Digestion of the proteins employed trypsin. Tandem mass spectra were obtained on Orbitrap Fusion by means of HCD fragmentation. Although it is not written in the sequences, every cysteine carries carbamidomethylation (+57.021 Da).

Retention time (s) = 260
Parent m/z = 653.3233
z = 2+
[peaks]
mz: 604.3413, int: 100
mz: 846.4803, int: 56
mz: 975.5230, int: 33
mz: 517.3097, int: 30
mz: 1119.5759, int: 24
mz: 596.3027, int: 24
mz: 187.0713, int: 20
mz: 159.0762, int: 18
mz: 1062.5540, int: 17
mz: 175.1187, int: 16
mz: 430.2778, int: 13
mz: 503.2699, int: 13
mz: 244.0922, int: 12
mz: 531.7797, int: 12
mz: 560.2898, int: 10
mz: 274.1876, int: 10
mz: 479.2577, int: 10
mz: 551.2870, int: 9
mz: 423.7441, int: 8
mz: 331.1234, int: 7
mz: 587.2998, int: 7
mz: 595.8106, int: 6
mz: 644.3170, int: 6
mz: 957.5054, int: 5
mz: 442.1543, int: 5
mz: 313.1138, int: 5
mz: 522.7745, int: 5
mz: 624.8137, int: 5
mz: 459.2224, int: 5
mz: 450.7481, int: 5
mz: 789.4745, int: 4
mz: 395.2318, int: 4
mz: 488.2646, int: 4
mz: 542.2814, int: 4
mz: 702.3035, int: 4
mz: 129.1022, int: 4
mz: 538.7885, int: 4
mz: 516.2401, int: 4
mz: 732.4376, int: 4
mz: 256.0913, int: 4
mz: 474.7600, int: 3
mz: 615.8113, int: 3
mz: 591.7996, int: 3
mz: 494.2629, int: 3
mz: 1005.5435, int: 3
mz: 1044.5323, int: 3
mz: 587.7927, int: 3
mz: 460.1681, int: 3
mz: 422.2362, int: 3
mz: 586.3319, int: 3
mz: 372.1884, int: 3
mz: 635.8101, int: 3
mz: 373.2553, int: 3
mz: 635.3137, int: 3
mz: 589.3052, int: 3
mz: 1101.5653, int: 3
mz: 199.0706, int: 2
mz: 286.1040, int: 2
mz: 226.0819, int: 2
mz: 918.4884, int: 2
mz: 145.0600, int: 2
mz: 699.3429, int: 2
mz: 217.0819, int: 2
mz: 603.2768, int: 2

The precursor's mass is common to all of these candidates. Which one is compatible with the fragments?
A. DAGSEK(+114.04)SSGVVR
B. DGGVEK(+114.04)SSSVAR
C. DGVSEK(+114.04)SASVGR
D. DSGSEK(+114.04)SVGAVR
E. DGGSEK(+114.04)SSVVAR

The answer is A. Number of matched b and y ions: 20 for A, 3 for B, 2 for C, 3 for D and 3 for E.

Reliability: confident
Peak assignments:
604.3413 y_6
846.4803 y_7
975.5230 y_8
517.3097 y_5
1119.5759 y_10
187.0713 b_2
159.0762 a_2
1062.5540 y_9
175.1187 y_1
430.2778 y_4
244.0922 b_3
531.7797 y_9^2
560.2898 y_10^2
274.1876 y_2
479.2577 y_8-18^2
551.2870 y_10-18^2
423.7441 y_7^2
331.1234 b_4
587.2998 y_11-17^2
595.8106 y_11^2
644.3170 parent-18^2
957.5054 y_8-18
442.1543 b_5-18
313.1138 b_4-18
522.7745 y_9-18^2
459.2224 int. SEK(+114.04)
488.2646 y_8^2
702.3035 b_6
516.2401 int. GSEK(+114.04)
460.1681 b_5
586.3319 y_6-18
372.1884 int. EK(+114.04)
373.2553 y_3
1101.5653 y_10-18
199.0706 int. SE-18
226.0819 b_3-18
145.0600 int. GS
217.0819 int. SE